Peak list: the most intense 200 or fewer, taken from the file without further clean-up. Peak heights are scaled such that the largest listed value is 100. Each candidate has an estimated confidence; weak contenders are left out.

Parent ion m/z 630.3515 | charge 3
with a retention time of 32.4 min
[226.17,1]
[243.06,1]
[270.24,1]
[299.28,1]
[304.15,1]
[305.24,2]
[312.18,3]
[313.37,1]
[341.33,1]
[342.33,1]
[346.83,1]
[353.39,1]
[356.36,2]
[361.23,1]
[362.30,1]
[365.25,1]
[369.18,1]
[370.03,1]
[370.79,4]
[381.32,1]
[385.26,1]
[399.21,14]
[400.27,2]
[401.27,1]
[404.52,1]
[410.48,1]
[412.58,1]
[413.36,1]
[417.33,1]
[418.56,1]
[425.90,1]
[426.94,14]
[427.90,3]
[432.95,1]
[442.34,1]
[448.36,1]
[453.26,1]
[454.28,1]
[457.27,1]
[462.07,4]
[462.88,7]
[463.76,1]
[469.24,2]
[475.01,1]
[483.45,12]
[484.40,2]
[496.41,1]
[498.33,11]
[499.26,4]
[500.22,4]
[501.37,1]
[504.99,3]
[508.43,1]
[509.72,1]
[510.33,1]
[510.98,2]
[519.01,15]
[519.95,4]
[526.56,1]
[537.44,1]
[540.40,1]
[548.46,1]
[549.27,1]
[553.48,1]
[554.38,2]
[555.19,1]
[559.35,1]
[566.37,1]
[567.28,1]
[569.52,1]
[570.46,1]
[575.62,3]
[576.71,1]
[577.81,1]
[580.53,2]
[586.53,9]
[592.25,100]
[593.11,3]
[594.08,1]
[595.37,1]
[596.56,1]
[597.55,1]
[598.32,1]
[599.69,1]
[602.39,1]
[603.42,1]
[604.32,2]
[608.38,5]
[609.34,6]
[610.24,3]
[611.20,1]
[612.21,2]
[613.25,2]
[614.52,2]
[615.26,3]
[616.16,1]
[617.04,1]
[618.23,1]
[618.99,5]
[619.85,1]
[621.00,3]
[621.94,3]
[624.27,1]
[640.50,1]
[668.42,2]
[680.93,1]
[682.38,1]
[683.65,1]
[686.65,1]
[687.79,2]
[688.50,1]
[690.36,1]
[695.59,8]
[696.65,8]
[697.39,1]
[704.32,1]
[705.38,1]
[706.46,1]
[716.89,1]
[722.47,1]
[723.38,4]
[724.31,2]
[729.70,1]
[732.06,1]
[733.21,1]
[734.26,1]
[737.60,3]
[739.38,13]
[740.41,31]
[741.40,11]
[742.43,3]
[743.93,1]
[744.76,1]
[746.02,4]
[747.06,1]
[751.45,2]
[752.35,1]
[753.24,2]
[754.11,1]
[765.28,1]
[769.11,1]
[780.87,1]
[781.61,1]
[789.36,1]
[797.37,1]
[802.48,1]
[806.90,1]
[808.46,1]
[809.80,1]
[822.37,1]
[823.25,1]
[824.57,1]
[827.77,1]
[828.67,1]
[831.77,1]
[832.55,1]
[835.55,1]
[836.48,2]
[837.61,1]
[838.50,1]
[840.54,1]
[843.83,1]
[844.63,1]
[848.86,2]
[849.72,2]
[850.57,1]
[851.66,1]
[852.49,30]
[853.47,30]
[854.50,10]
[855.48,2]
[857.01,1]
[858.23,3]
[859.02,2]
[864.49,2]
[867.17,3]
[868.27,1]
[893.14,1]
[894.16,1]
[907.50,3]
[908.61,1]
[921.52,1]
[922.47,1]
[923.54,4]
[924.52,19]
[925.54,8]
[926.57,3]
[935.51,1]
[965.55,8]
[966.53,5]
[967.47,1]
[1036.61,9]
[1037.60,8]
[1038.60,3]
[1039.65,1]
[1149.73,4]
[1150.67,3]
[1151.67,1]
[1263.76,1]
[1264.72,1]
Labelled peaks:
  312.18 y2
  399.21 y3
  498.33 y4
  740.41 y6
  853.47 y7
  924.52 y8
  462.88 y8^2
  695.59 y13^2
  592.25 y16^3
  500.22 b4
  739.38 b7
  852.49 b8
  426.94 b8^2
  965.55 b9
  483.45 b9^2
  1036.61 b10
  519.01 b10^2
  1149.73 b11
  696.65 b13^2
  746.02 b14^2
  608.38 y5-H2O
  609.34 y5-NH3
  723.38 y6-NH3
  836.48 y7-NH3
  907.50 y8-NH3
  400.27 y3 isotope
  499.26 y4 isotope
  501.37 b4 isotope
  610.24 y5-NH3 isotope
  724.31 y6-NH3 isotope
  741.40 y6 isotope
  837.61 y7-NH3 isotope
  854.50 y7 isotope
  908.61 y8-NH3 isotope
  925.54 y8 isotope
  966.53 b9 isotope
Leading candidate: DLRDPAALIAINQVSHR - very high, 99%
Modifications: none
Molecular formula: C81H137N27O25
Calculated mass: 1888.0279 Da
Precursor error: +2.5 ppm
Bonds covered: 10 of 16
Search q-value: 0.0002
Protein match: Phthiocerol dimycocerosate exporter MmpL7 (mmpL7, P9WJU7)
Protein positions: 442-458
Organism: Mycobacterium tuberculosis

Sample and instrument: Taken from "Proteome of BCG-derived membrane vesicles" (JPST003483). The sample comes from Mycobacterium tuberculosis variant bovis BCG. Conditions of this sample: strain: BCG; material: membrane vesicles; extract: SDS-PAGE in-gel tryptic digest. For digestion, trypsin was used. Instrument = LTQ Orbitrap Velos Pro. MS2 resolution: low (0.5 m/z tolerance).